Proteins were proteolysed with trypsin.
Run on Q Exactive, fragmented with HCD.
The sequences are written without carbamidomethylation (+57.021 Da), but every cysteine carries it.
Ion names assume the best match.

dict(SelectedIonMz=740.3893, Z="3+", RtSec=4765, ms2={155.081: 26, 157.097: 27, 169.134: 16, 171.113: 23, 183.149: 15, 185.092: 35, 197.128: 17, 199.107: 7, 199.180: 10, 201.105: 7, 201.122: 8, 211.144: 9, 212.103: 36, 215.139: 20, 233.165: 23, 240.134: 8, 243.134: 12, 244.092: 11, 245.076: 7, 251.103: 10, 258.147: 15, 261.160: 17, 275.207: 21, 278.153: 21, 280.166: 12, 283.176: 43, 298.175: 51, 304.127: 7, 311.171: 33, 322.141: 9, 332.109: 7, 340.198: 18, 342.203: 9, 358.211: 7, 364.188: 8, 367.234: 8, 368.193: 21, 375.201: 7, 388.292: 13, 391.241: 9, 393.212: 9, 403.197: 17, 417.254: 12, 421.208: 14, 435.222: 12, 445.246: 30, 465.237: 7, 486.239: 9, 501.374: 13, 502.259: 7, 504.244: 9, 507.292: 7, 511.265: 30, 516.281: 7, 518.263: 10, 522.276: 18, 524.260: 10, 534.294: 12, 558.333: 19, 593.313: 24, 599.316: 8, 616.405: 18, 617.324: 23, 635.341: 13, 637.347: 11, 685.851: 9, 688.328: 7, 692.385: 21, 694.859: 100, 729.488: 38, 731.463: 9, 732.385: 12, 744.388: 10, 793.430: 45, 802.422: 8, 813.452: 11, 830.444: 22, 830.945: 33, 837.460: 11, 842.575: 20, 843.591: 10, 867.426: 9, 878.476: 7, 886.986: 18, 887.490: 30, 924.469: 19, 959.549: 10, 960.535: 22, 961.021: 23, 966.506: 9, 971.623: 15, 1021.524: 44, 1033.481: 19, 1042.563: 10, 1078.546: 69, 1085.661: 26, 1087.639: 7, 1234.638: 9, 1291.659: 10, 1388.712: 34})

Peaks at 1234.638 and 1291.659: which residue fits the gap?
Between the peaks lies a gap of 57.021, matching glycine (G), for which the residue mass is 57.021.

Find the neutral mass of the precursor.
It is 2218.146 Da, since (m/z − 1.00728) × 3 gives that value.

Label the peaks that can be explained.
278.15 y2, 391.24 y3, 522.28 y4, 593.31 y5, 692.39 y6, 793.43 y7, 924.47 y8, 1021.52 y9, 511.27 y9²⁺, 1078.55 y10, 1234.64 y12, 1291.66 y13, 1388.71 y14, 694.86 y14²⁺, 744.39 y15²⁺, 171.11 b2, 258.15 b3, 421.21 b4, 534.29 b5, 635.34 b6, 732.39 b7, 1042.56 b11, 502.26 y9-H2O²⁺, 685.85 y14-H2O²⁺, 240.13 b3-H2O, 403.20 b4-H2O, 516.28 b5-H2O, 617.32 b6-H2O, 813.45 b8-H2O, 393.21 a4, 212.10 int PGG, 304.13 int ASY-H2O, 311.17 int VPGG, 322.14 int ASY, 364.19 int SYI, 368.19 int PGGVG, 435.22 int ASYI, 465.24 int SYIT, 507.29 int PVPGGV

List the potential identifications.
{"VASYITPVPGGVGPMTVAMLMK": "90%"}
Another precursor seems to contribute: SPIFLGSTDDVNEILDIIKK, 3+, precursor 739.74. Ions: 185.09 b2, 275.21 y2, 298.18 b3, 388.29 y3, 445.25 b4, 501.37 y4, 558.33 b5, 616.41 y5, 729.49 y6, 842.58 y7, 1033.48 b10, 1085.66 y9